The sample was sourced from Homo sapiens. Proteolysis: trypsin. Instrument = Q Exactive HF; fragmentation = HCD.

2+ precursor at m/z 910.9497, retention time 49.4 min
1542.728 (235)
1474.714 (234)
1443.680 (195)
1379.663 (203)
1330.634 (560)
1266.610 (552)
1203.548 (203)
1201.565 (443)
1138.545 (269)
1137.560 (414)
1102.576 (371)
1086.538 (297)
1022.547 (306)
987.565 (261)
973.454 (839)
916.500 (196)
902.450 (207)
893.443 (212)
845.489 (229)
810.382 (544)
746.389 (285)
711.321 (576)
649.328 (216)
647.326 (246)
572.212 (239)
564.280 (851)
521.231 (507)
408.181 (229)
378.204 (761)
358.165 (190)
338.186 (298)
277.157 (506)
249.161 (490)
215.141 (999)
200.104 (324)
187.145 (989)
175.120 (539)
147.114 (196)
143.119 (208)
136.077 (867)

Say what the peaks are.
  175.120 y1
  338.186 y2
  564.280 y4
  711.321 y5
  810.382 y6
  973.454 y7
  1086.538 y8
  1201.565 y9
  1443.680 y11
  215.141 b2
  378.204 b3
  746.389 y6-CH4SO
  1137.560 y9-CH4SO
  1266.610 y10-CH4SO
  187.145 a2
  902.450 precursor-NH3++
  249.161 int(IY-CO)
  277.157 int(IY)
  358.165 int(LED)
  521.231 int(YLED)
  136.077 imm(Y)

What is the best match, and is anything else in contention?
TIYLEDIYVM[Oxidation]PEYR 99%

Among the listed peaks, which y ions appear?
y1, y2, y4, y5, y6, y7, y8, y9 and y11.

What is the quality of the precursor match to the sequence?
The calculated value is m/z 910.9424, and the resulting error is +8.0 ppm.